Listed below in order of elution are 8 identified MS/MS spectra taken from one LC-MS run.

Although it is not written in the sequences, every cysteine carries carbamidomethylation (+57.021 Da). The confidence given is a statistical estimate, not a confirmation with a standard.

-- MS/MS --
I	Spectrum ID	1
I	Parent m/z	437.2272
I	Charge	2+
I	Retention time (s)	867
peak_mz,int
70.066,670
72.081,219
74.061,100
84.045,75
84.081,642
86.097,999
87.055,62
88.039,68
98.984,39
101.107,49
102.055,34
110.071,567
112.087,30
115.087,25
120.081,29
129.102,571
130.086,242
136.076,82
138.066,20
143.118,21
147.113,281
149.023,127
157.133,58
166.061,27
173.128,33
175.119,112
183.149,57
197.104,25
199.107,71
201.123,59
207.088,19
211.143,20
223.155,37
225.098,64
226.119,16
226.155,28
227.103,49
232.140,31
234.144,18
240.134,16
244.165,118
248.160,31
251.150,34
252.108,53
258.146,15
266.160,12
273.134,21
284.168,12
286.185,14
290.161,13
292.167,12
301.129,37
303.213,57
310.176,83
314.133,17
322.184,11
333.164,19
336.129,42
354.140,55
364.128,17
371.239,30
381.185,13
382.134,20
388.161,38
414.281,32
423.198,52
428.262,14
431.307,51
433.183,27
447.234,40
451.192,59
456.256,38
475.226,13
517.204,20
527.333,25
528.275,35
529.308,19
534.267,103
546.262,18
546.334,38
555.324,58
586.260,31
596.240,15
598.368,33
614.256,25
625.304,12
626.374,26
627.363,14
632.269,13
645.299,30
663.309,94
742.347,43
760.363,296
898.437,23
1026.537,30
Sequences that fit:
1. LPESHYK (confidence 99%)
Labelled peaks:
  70.07 P immonium
  84.05 E-H2O immonium
  84.08 K-NH3 immonium
  86.10 L/I immonium
  101.11 K immonium
  102.06 E immonium
  110.07 H immonium
  129.10 y1-H2O
  130.09 y1-NH3
  136.08 Y immonium
  147.11 y1
  183.15 a2
  197.10 internal-SH-CO
  199.11 internal-PE-CO
  207.09 internal-SH-H2O
  211.14 b2
  225.10 internal-SH
  227.10 internal-PE
  273.13 internal-HY-CO
  292.17 y2-H2O
  301.13 internal-HY
  310.18 y2
  314.13 internal-PES
  336.13 internal-ESH-H2O
  354.14 internal-ESH
  388.16 internal-SHY
  447.23 y3
  451.19 internal-PESH
  517.20 internal-ESHY
  534.27 y4
  546.26 b5-H2O
  614.26 internal-PESHY
  645.30 y5-H2O
  663.31 y5
  742.35 y6-H2O
  760.36 y6

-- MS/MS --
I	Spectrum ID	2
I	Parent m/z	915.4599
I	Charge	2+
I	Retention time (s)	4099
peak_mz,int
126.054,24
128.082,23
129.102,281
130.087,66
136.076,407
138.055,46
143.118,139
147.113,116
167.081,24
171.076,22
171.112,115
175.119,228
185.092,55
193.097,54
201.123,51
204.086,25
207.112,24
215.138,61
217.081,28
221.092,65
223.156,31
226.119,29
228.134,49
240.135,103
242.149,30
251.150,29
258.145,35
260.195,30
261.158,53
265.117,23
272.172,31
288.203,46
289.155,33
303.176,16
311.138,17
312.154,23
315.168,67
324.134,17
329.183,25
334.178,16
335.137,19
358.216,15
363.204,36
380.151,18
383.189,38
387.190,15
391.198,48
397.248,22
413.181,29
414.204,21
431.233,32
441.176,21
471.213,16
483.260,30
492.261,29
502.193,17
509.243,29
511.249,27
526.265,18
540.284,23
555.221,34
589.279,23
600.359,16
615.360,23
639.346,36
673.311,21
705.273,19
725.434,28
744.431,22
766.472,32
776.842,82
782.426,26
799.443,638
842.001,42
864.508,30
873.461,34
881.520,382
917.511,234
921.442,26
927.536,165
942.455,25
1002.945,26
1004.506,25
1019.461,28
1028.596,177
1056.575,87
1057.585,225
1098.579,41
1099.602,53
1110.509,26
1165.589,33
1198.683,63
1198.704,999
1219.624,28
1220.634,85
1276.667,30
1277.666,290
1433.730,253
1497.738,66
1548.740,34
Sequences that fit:
1. GIYGYGYEKPSAIQQR (confidence 99%)
Labelled peaks:
  136.08 Y immonium
  143.12 a2
  171.11 b2
  175.12 y1
  303.18 y2
  334.18 b3
  363.20 a4
  391.20 b4
  414.20 y3-NH3
  431.23 y3
  441.18 internal-YGYG
  615.36 y5
  782.43 y7-NH3
  799.44 y7
  927.54 y8
  1056.58 y9
  1110.51 b10-H2O
  1219.62 y10
  1276.67 y11

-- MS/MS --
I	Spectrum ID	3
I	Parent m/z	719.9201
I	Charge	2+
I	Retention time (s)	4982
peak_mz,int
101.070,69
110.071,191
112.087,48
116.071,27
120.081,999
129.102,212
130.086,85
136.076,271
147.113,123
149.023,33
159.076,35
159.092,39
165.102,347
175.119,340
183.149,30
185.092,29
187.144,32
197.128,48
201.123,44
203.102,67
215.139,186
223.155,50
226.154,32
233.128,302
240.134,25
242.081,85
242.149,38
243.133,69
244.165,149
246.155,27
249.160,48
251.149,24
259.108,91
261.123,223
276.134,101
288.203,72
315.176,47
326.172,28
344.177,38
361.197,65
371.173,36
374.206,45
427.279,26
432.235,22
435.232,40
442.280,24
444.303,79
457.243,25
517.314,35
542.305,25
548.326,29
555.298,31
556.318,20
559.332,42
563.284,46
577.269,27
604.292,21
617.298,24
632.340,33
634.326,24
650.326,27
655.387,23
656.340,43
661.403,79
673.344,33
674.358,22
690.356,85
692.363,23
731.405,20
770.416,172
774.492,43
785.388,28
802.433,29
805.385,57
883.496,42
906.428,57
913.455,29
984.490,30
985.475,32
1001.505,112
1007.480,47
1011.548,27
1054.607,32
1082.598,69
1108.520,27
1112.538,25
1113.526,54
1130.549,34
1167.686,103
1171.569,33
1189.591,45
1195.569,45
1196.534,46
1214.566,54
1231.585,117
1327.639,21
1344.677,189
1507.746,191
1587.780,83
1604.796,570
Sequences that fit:
1. RTQGLVDLQALPK (confidence 90%)
Labelled peaks:
  101.07 Q immonium
  112.09 R-NH3 immonium
  129.10 y1-H2O
  130.09 y1-NH3
  147.11 y1
  226.15 y2-H2O
  244.17 y2
  556.32 b5
  655.39 b6
  770.42 b7
  883.50 b8
  1011.55 b9
  1082.60 b10
Probable co-eluting peptide: IESTTTDLSEWR (2+, m/z 719.35): y1 175.12, b2 243.13, y2 361.20, y4 577.27, y5 690.36, y6 805.39, y7 906.43, y8 1007.48, y9 1108.52

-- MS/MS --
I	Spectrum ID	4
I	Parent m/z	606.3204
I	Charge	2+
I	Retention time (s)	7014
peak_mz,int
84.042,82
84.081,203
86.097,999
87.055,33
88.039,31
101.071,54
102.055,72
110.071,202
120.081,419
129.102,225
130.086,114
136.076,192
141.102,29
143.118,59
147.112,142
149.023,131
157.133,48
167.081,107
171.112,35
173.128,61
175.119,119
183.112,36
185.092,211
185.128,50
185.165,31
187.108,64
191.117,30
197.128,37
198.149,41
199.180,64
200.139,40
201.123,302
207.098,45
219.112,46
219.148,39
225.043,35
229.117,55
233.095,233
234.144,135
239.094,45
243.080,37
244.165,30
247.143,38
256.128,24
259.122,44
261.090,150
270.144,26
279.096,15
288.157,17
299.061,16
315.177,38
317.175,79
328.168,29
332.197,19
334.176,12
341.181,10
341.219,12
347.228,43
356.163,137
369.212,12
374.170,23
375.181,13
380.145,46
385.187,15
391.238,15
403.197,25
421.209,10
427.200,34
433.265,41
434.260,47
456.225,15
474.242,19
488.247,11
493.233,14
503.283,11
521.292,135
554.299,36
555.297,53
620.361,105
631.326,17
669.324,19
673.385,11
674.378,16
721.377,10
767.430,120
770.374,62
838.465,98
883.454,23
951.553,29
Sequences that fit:
1. EMLAFVSSISK (confidence 99%)
Labelled peaks:
  84.08 K-NH3 immonium
  86.10 L/I immonium
  102.06 a1
  120.08 F immonium
  129.10 y1-H2O
  130.09 y1-NH3
  147.11 y1
  157.13 internal-LA-CO
  173.13 internal-SI-CO
  183.11 internal-SI-H2O
  185.13 internal-LA
  187.11 internal-VS
  191.12 internal-AF-CO
  201.12 internal-SI
  219.11 internal-AF
  219.15 internal-FV-CO
  233.10 a2
  234.14 y2
  243.08 b2-H2O
  247.14 internal-FV
  261.09 b2
  270.14 internal-SSI-H2O
  288.16 internal-SSI
  332.20 internal-LAF
  334.18 internal-FVS
  347.23 y3
  356.16 b3-H2O
  374.17 b3
  421.21 internal-FVSS
  427.20 b4-H2O
  434.26 y4
  503.28 y5-H2O
  521.29 y5
  620.36 y6
  767.43 y7
  838.47 y8
  951.55 y9

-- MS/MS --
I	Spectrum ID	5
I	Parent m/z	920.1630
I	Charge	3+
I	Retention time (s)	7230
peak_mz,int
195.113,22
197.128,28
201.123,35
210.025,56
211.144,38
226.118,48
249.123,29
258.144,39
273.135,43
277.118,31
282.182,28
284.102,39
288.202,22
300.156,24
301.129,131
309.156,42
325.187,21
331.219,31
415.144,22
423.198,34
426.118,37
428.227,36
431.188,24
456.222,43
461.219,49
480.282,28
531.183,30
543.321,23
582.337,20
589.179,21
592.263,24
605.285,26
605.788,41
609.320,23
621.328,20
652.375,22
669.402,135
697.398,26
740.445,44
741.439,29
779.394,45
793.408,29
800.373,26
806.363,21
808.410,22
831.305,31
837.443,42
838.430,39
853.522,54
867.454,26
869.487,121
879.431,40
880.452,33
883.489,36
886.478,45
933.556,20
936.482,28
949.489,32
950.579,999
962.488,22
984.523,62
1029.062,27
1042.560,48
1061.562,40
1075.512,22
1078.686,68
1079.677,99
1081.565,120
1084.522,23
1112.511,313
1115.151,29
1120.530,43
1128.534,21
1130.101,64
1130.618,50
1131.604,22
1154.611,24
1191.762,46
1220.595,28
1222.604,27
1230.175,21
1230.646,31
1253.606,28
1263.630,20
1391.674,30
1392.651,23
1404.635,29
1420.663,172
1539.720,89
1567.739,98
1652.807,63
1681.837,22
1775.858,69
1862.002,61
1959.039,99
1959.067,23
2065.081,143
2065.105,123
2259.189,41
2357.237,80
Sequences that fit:
1. YHDDIRPTNPPNFLKPLAPQVGLR (confidence 99%)
Labelled peaks:
  195.11 internal-PP
  211.14 internal-PL
  226.12 internal-PQ
  273.14 a2
  282.18 internal-PLA
  288.20 y2
  301.13 b2
  309.16 internal-NPP
  325.19 internal-PQV
  423.20 internal-NPPN
  456.22 internal-PPNF
  531.18 b4
  605.29 b10++
  652.38 y6-NH3
  669.40 y6
  697.40 internal-PPNFLK
  740.45 y7
  800.37 b6
  853.52 y8
  933.56 y9-NH3
  950.58 y9
  1078.69 y10
  1084.52 a9
  1112.51 b9
  1191.76 y11
  1420.66 b12
  1567.74 b13

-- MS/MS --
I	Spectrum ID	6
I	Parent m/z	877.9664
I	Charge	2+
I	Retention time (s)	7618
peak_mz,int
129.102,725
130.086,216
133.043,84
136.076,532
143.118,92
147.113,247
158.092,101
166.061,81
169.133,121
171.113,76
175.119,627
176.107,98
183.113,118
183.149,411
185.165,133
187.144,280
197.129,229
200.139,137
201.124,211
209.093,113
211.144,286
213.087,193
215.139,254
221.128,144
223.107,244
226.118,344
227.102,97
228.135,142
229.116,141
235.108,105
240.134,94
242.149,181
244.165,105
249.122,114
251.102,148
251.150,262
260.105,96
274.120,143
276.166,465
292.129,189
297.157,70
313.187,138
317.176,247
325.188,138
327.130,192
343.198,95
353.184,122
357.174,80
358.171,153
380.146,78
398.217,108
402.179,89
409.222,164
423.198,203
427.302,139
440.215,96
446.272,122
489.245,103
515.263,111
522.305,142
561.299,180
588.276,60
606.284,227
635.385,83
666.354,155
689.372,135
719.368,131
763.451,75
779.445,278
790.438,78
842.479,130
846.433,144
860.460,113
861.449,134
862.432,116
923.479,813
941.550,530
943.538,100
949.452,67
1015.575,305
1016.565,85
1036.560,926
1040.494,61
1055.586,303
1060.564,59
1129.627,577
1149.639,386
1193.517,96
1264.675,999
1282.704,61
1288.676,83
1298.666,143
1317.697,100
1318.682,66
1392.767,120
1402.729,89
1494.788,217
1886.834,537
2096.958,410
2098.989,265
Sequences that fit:
1. FTNKDIICQIIYAR (confidence 99%)
Labelled peaks:
  133.04 C(cam) immonium
  136.08 Y immonium
  158.09 y1-NH3
  175.12 y1
  221.13 a2
  249.12 b2
  358.17 internal-NKD
  402.18 internal-ICQ
  409.22 y3
  515.26 internal-IICQ
  522.31 y4
  588.28 b5-H2O
  606.28 b5
  635.39 y5
  719.37 b6
  763.45 y6
  923.48 y7
  1036.56 y8
  1149.64 y9
  1264.68 y10
  1392.77 y11

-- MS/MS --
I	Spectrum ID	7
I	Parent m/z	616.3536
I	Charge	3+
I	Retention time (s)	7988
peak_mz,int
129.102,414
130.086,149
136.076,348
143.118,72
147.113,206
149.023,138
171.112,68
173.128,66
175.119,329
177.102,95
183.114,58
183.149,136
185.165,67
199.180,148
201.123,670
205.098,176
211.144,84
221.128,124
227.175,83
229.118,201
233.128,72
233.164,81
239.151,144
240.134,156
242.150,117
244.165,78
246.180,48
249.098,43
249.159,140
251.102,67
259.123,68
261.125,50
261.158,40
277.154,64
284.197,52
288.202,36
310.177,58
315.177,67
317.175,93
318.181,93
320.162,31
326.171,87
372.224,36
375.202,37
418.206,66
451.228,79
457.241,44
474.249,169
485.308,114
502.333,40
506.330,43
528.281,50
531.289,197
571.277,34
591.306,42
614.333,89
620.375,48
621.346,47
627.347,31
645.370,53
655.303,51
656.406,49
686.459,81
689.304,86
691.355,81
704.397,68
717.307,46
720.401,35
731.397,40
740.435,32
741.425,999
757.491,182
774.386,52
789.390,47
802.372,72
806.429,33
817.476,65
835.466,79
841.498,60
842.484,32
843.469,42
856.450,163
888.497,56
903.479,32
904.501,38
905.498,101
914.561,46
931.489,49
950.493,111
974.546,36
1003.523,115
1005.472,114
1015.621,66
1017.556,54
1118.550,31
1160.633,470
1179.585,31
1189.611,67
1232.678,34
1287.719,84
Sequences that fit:
1. FGLLQKPLDSQNFLVK (confidence 99%)
Labelled peaks:
  129.10 y1-H2O
  130.09 y1-NH3
  147.11 y1
  177.10 a2
  205.10 b2
  246.18 y2
  318.18 b3
  506.33 y4
  614.33 b11++
  620.38 y5
  835.47 y7
  950.49 y8
  1160.63 y10

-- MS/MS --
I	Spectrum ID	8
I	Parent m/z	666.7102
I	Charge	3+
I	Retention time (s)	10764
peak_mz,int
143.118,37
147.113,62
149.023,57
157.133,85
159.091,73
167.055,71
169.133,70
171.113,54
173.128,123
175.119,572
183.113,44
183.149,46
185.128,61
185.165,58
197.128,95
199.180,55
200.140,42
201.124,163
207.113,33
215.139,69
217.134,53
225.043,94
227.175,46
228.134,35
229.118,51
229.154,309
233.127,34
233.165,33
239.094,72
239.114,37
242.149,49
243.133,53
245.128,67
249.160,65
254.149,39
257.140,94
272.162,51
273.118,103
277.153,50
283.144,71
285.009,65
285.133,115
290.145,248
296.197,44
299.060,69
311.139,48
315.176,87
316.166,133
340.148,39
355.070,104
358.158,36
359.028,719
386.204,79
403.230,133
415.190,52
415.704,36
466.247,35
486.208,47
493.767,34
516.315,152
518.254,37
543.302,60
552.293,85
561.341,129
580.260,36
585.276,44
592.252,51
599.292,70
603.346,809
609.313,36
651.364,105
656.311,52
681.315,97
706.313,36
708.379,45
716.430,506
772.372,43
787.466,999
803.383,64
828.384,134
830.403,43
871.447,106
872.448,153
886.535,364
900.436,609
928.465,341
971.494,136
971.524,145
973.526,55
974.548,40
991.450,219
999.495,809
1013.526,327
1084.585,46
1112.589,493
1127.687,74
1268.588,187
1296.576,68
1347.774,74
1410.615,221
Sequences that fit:
1. VPFAVHGYGALVALSILDR (confidence 98%)
Labelled peaks:
  143.12 internal-AV-CO
  157.13 internal-AL-CO
  169.13 a2
  171.11 internal-AV
  173.13 internal-LS-CO
  175.12 y1
  183.11 internal-LS-H2O
  185.13 internal-AL
  197.13 b2
  199.18 internal-IL-CO
  201.12 internal-LS
  217.13 internal-PF-CO
  227.18 internal-IL
  229.12 internal-LD
  242.15 internal-GAL
  245.13 internal-PF
  254.15 internal-ALS-H2O
  272.16 internal-ALS
  273.12 y2-NH3
  290.15 y2
  316.17 internal-PFA
  386.20 y3-NH3
  403.23 y3
  516.32 y4
  552.29 internal-PFAVH
  603.35 y5
  609.31 internal-PFAVHG
  651.36 b6
  708.38 b7
  716.43 y6
  787.47 y7
  871.45 b8
  886.54 y8
  928.47 b9
  999.50 b10
  1112.59 b11
  1127.69 y11
  1347.77 y13

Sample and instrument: Sampled organism(s): Schistosoma mansoni. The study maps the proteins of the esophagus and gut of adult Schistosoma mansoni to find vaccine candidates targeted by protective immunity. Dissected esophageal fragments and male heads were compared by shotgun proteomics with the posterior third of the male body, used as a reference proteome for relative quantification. Adult worms perfused from mice at 45 days, fixed in RNAlater, microdissected; sonicated, RapiGest denaturation, reduction/alkylation, trypsin digestion; nano-LC-MS/MS DDA on Q Exactive HF, Orbitrap Fusion (CID/HCD) or Q Exactive (geLC). Enzyme: trypsin.